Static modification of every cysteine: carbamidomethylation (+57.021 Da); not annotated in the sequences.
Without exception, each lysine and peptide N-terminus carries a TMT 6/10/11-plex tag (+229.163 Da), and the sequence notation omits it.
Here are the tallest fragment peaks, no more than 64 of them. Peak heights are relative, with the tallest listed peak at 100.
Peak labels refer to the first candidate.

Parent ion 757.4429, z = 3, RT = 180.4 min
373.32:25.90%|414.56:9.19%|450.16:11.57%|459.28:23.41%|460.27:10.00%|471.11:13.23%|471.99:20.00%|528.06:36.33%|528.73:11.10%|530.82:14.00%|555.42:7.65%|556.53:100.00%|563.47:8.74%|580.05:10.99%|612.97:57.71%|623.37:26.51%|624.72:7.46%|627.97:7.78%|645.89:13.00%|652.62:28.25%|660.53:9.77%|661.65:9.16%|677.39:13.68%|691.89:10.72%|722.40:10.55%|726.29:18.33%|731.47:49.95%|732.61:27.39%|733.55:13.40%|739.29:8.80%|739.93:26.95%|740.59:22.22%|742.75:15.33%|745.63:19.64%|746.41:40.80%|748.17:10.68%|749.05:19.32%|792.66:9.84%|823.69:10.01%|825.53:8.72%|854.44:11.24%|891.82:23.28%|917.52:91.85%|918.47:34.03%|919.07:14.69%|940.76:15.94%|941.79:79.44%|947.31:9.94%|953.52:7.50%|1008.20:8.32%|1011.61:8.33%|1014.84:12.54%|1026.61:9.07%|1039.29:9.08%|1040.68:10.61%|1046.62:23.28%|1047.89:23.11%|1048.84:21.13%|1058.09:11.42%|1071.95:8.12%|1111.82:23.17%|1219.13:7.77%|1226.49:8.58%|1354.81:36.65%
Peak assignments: y4 at 563.47; y7 at 917.52; y7++ at 459.28; y8 at 1046.62; b4 at 660.53; b5 at 731.47; b7 at 941.79; b8++ at 528.06; b9 at 1111.82; b9++ at 556.53; b10++ at 612.97; b12++ at 726.29; b5 iso1 at 732.61; y7 iso1 at 918.47
Best hit: FLGLAPLLGLEPQELQFR (prob. 99%)
Chemical formula: C105[13C]4H173N24[15N]O27
Calculated mass: 2269.3037 Da
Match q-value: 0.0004
Source protein: Guanine nucleotide-binding protein subunit beta-like protein (PAPYR_6905, A0ABQ8UJD1)
Precursor neutral mass: 2269.307 Da

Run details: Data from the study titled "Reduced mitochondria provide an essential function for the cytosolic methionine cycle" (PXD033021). Species: Paratrimastix pyriformis. Conditions of this sample: material: cells; tmt channels: differential centrifugation subcellular fractions (LOPIT). Protease: trypsin. Fragmentation by CID; spectra measured on Orbitrap Fusion. Fragment tolerance: 0.5 m/z.